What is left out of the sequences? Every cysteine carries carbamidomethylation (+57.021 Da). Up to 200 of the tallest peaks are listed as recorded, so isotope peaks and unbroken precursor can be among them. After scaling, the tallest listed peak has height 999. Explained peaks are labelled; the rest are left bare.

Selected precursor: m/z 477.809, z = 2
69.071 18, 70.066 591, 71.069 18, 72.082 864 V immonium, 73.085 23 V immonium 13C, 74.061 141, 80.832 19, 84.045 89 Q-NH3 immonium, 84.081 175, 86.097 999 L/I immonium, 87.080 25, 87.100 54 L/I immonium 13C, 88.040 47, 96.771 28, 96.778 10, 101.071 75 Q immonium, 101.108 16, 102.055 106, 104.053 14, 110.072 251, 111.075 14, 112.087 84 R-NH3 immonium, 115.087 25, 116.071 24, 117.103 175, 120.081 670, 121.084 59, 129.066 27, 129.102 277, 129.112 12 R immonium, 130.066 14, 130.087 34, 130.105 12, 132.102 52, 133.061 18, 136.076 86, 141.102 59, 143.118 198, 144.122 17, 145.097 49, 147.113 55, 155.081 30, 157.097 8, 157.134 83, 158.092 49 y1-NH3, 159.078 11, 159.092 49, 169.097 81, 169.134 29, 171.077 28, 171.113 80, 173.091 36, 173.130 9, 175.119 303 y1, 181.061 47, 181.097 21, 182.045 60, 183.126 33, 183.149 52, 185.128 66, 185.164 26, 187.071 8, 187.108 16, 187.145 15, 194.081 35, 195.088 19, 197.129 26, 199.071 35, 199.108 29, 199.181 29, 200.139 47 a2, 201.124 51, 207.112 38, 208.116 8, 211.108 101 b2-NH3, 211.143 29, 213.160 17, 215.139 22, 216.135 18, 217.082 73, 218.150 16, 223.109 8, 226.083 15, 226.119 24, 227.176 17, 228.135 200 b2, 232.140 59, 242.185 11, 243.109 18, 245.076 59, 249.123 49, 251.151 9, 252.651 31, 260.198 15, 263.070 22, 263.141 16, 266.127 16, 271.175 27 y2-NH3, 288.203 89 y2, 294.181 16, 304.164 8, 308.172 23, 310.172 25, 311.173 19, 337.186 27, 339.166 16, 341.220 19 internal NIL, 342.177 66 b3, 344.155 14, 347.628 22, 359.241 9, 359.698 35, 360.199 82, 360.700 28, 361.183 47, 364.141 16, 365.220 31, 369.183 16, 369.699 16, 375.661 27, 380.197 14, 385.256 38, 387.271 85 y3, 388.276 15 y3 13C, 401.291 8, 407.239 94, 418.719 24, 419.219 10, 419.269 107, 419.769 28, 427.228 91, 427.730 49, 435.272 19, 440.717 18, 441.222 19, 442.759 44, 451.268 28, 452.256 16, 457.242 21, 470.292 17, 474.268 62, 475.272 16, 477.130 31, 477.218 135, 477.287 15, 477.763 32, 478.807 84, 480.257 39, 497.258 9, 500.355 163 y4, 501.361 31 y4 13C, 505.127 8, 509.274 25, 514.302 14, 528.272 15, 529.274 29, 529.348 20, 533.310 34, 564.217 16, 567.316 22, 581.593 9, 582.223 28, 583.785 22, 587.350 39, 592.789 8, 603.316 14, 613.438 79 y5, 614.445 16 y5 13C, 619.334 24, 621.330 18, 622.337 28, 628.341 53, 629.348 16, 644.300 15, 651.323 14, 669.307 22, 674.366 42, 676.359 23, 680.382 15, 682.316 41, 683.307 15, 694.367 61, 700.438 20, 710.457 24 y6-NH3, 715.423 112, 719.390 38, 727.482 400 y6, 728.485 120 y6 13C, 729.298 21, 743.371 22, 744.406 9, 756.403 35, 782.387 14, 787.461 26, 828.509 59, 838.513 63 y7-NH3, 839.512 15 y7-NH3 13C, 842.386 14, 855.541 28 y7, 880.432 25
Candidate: VQNILVLR
Posterior probability: 99%
Modifications: none
Chemical formula: C43H79N13O11
Theoretical neutral mass: 953.6022 Da
Intensity explained: 35%
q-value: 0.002
Observed mass: 953.603 Da

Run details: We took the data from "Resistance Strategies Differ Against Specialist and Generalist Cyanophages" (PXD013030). Sample conditions: organism: Synechococcus; treatment: cyanophage infection. Proteolysis: trypsin. The fragmentation method was HCD, and the measurements were made on Q Exactive.